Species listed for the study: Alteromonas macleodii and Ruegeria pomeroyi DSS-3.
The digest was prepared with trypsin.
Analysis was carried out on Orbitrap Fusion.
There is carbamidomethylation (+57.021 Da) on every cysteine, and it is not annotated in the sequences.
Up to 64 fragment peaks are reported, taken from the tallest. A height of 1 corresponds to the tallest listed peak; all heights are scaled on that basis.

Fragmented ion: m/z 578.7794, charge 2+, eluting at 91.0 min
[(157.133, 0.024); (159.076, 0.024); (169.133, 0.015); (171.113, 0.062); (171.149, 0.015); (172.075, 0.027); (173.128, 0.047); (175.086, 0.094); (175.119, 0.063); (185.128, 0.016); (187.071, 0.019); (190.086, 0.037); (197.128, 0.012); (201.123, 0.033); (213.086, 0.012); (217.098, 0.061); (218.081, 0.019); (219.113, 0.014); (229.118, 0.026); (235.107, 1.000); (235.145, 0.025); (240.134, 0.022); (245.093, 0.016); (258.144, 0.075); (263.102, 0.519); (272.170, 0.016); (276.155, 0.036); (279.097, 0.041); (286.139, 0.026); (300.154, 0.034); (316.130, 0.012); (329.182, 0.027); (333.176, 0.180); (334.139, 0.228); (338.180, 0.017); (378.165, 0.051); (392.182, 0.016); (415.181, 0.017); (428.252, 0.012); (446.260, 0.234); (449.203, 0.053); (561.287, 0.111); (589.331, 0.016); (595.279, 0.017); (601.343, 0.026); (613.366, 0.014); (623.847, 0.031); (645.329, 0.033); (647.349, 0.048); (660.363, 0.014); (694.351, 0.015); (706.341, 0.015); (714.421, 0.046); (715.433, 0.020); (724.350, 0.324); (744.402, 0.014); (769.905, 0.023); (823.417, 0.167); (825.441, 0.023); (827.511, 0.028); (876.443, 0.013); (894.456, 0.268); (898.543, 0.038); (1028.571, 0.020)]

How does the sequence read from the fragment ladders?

The precursor ion (m/z 578.7794, charge 2+) has a neutral mass of 1155.544 Da.

y ladder (C-terminus first), start = water + proton (19.018):
y2 276.155: +257.137 = tentatively E + K, or R + T, order unknown
y3 333.176: +57.021 = G
y4 446.260: +113.084 = L/I
y5 561.287: +115.027 = D
y6 724.350: +163.063 = Y
y7 823.417: +99.067 = V
y8 894.456: +71.039 = A
From the last y ion to the whole peptide (MH+): 262.10 = tentatively D + F, or M + M, order unknown

Reading the b ions from the N-terminus, with a proton (1.007) as the start:
b2 263.102: +262.095 = tentatively D + F, or M + M, order unknown
b3 334.139: +71.037 = A

Together the steps give (262.095 Da)AVYDLG(257.137 Da), with each open stretch written as its mass. L stands for leucine or isoleucine, which have the same mass.

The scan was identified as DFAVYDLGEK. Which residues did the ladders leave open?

262.095: DF, 262.095 by calculation
257.137: EK, 257.138 by calculation
Its calculated mass is 1155.545 Da, and the precursor gives 1155.544.

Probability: 99%
Annotated peaks:
276.155,y2
333.176,y3
446.260,y4
561.287,y5
724.350,y6
823.417,y7
894.456,y8
263.102,b2
334.139,b3
258.144,y2-18
428.252,y4-18
706.341,y6-18
876.443,y8-18
245.093,b2-18
316.130,b3-18
235.107,a2
159.076,internal GE-28
171.113,internal AV
187.071,internal GE
201.123,internal DL-28
219.113,internal FA
229.118,internal DL
279.097,internal YD
286.139,internal DLG
300.154,internal LGE
378.165,internal VYD
392.182,internal YDL
415.181,internal DLGE
449.203,internal AVYD